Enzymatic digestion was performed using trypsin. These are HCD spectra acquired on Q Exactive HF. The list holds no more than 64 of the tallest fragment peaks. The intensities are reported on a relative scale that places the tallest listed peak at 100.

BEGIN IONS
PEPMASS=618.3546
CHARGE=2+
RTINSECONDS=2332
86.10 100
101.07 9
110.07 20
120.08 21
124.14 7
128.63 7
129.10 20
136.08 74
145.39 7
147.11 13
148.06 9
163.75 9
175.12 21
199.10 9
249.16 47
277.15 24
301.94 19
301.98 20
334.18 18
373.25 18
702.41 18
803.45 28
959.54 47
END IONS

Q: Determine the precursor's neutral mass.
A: 1234.695 Da, which is the difference m/z − 1.00728 multiplied by 2.

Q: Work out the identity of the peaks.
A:
mz,ion
175.12,y1+ +R
373.25,y3+ +VV
702.41,y6+ +TLD
803.45,y7+ +T
959.54,y9+ +GV
277.15,b2+ +LY
334.18,b3+ +G
249.16,a2+
86.10,imm L/I
136.08,imm Y

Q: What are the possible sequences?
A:
* LYGVTTLDVVR (confident, 99%)

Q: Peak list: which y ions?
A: y1, y3, y6, y7 and y9.